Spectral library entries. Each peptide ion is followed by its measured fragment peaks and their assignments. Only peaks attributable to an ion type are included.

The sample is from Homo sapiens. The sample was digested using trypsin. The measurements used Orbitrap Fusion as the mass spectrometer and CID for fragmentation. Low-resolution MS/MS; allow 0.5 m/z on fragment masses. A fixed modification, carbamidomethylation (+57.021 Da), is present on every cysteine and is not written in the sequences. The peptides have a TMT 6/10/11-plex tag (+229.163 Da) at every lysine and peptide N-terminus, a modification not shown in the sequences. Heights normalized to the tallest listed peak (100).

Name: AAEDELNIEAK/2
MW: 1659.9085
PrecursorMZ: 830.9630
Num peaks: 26
301.3 15 b1+
372.4 14 b2+
376.4 28 y1+
447.4 52 y2+
501.4 25 b3+
576.4 41 y3+
616.3 100 b4+
617.3 14 b4+ iso1
689.6 28 y4+
717.3 10 a5+
745.3 45 b5+
786.4 9 y5-NH3+
803.4 38 y5+
821.7 17 precursor-H2O++
858.4 29 b6+
916.6 43 y6+
972.3 47 b7+
973.4 10 b7+ iso1
1045.7 96 y7+
1085.6 40 b8+
1160.4 34 y8+
1214.4 51 b9+
1215.5 11 b9+ iso1
1285.5 23 b10+
1289.4 16 y9+
1360.6 25 y10+
Est. probability: 99%

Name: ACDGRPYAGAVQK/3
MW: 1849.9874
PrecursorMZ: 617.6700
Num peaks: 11
376.5 5 y1+
395.4 8 b5++
504.5 7 y2+
531.9 3 y8++
576.6 51 b3+
603.4 7 y3+
625.0 2 b10++
638.5 100 y10++
731.4 6 y5+
738.5 4 b12++
776.1 4 y12++
Est. probability: 99%